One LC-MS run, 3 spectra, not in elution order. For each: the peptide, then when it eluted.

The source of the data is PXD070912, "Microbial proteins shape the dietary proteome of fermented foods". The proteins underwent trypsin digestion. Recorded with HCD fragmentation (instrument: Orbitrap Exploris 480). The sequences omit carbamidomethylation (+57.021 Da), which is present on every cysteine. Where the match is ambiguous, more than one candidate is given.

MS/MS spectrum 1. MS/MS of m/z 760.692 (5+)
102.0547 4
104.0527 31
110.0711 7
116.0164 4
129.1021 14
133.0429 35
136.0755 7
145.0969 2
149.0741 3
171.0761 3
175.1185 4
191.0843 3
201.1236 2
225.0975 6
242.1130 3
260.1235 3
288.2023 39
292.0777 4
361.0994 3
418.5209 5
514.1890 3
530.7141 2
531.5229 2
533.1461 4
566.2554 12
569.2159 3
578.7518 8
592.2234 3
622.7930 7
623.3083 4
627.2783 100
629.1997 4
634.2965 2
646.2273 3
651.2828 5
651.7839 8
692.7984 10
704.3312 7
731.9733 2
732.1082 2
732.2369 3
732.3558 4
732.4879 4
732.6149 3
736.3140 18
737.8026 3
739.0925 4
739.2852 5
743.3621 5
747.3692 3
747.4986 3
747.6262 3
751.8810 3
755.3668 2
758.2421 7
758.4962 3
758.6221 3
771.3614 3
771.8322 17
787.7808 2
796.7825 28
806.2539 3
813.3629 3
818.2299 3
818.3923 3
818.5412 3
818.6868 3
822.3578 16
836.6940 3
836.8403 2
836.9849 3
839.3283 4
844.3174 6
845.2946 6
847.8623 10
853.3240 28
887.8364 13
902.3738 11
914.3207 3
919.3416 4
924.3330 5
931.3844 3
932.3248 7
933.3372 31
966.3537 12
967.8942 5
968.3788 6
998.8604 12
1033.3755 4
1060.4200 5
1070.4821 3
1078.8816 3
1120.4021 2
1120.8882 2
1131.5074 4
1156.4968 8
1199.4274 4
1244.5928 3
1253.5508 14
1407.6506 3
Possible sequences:
  HSSSDDESSKPCCDLCMCTASMPPQCHCADIR (prob. 99%)
Matched peaks:
y10²⁺	627.28
y2	288.20
immonium C(cam)	133.04
b16²⁺	933.34
immonium M	104.05
b14²⁺	796.78
b15²⁺	853.32
y12²⁺	736.31
y13²⁺	771.83
y14²⁺	822.36
y10	1253.55
b17²⁺	998.86
y15²⁺	902.37
y11²⁺	692.80
y9²⁺	578.75
y9	1156.50
b9	932.32
immonium H	110.07
b8	845.29
b15-H2O²⁺	844.32
b2	225.10
b16-H2O²⁺	924.33
b10	1060.42
y10³⁺	418.52
y16²⁺	967.89
PCCD internal	533.15
immonium E	102.05
y1	175.12
b21-H2O²⁺	1199.43
CM internal	292.08
y7	931.38
b18²⁺	1078.88
b5	514.19
PCCDL internal	646.23
TAS-H2O internal	242.11
y6	771.36
b15³⁺	569.22
TAS internal	260.12
y5	634.30
b19-NH3²⁺	1120.89
b14³⁺	531.52
b10²⁺	530.71
b14-H2O²⁺	787.78
b19-H2O²⁺	1120.40
Recorded at 52.6 min

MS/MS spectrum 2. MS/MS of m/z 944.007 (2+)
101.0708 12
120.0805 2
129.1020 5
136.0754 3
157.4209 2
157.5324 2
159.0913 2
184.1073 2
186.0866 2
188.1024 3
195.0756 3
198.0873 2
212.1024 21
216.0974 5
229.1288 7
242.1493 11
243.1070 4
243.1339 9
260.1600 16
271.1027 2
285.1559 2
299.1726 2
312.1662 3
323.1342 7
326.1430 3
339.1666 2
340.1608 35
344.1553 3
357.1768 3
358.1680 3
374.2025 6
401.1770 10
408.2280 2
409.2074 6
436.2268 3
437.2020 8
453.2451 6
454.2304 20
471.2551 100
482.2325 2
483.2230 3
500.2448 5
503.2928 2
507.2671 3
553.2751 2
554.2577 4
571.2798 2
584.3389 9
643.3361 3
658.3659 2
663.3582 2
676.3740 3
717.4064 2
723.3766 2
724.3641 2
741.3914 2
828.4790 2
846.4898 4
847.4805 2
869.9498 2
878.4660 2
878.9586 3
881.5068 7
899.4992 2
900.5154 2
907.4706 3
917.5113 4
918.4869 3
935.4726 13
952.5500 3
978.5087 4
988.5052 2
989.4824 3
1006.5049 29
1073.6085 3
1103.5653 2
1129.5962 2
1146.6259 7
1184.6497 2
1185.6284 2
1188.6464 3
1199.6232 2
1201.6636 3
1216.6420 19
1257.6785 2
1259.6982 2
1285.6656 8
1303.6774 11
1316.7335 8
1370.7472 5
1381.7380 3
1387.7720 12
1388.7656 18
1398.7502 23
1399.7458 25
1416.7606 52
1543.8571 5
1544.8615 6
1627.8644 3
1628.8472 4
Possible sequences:
  NTQGVAGLGHAPISLPNQL (prob. 99%)
Matched peaks:
y4	471.26
b15	1416.76
PNQ internal	340.16
b11	1006.50
b15-NH3	1399.75
b15-H2O	1398.75
PN internal	212.10
y4-NH3	454.23
b13	1216.64
a15	1388.77
y2	260.16
b10	935.47
immonium Q	101.07
y14	1387.77
y2-H2O	242.15
b14	1303.68
b4	401.18
y5	584.34
y2-NH3	243.13
b14-H2O	1285.67
y13	1316.73
y11	1146.63
y8	881.51
y3	374.20
y4-H2O	453.25
y16 iso1	1544.86
b2	216.10
y14-NH3	1370.75
b5	500.24
y16	1543.86
NQ internal	243.11
a11	978.51
b6-NH3	554.26
y3-NH3	357.18
a2	188.10
a13	1188.65
b17	1627.86
b5-NH3	483.22
b3-H2O	326.14
b3	344.16
a10	907.47
b11-NH3	989.48
y9	952.55
b14-H2O²⁺	643.34
b2-H2O	198.09
b8-NH3	724.36
QGV internal	285.16
b18²⁺	878.47
b6	571.28
QG internal	186.09
b5-H2O	482.23
b6-H2O	553.28
PN-CO internal	184.11
y11-NH3	1129.60
b12	1103.57
b8	741.39
b18-NH3²⁺	869.95
y12	1259.70
b11-H2O	988.51
b13-NH3	1199.62
AGLG internal	299.17
b8-H2O	723.38
Recorded at 85.6 min

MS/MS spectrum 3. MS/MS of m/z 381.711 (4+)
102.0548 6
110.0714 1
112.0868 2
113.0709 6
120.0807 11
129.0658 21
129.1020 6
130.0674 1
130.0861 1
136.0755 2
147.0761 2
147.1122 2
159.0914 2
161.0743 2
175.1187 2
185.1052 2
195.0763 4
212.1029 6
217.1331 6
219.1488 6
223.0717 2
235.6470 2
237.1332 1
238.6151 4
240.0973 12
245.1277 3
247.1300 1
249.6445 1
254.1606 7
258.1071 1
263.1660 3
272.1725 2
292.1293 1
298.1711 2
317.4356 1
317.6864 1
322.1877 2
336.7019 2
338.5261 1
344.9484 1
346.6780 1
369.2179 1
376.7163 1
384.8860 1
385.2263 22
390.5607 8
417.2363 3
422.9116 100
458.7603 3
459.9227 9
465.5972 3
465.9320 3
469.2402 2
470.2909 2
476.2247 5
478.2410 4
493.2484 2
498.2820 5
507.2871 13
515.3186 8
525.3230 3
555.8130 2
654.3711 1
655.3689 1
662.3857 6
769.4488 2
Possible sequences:
  EQPRPFPFPRPR (prob. 99%)
Matched peaks:
y10³⁺	422.91
y6²⁺	385.23
y8²⁺	507.29
b2-H2O	240.10
immonium F	120.08
y9³⁺	390.56
y2-H2O	254.16
PF-CO internal	217.13
a1	102.05
PRPF internal	498.28
y4	525.32
y4²⁺	263.17
y11³⁺ iso1	465.93
y7²⁺	458.76
y11³⁺	465.60
PF internal	245.13
immonium R-NH3	112.09
y1	175.12
b4-H2O	493.25
y6	769.45
y5²⁺	336.70
y2	272.17
y6-NH3²⁺	376.72
y10⁴⁺	317.44
b4-H2O²⁺	247.13
y8³⁺	338.53
y5-NH3	655.37
y10⁴⁺ iso1	317.69
b2	258.11
Recorded at 51.2 min